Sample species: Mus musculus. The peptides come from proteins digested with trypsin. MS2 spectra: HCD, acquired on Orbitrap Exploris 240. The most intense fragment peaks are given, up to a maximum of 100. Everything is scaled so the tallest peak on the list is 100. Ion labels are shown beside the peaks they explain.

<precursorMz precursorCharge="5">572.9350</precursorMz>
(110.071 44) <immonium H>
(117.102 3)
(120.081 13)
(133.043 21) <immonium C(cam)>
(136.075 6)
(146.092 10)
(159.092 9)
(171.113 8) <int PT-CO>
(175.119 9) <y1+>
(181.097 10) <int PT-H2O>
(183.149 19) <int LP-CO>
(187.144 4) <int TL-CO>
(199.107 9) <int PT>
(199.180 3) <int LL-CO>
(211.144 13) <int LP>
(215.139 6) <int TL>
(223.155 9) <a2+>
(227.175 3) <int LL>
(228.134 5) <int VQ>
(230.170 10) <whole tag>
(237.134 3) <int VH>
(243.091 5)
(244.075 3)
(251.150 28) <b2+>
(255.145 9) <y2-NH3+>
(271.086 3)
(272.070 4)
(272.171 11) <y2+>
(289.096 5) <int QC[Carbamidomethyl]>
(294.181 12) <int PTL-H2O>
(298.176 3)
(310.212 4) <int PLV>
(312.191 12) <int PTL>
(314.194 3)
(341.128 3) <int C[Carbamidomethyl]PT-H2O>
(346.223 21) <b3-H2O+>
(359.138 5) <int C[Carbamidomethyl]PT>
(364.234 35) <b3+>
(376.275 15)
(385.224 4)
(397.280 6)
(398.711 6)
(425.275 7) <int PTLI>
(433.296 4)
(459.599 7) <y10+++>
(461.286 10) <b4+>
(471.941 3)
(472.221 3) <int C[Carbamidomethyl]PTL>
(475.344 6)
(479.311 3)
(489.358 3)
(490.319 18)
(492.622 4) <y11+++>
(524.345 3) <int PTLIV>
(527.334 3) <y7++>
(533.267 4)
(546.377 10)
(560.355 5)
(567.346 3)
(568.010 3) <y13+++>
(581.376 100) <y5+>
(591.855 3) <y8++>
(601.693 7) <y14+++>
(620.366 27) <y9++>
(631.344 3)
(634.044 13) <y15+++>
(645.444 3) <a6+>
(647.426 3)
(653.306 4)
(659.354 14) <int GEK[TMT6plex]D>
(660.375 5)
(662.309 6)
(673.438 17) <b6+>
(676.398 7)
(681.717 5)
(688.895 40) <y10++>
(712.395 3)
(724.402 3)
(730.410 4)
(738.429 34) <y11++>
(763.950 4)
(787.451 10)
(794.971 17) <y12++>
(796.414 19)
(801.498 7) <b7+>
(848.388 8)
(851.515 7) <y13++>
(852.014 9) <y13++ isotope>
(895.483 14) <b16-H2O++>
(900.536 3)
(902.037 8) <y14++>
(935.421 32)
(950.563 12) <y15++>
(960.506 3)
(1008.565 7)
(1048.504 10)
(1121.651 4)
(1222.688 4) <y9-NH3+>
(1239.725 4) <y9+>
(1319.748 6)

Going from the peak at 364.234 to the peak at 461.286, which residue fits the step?
The spacing of 97.052 matches proline (P), whose residue mass is 97.053.

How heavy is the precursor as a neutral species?
2859.639 Da [(m/z − 1.00728) × 5].

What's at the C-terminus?
Arginine, written R.

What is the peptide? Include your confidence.
HLLPLVQC[Carbamidomethyl]PTLIVHGEK[TMT6plex]DPLVPR (prob. 98%)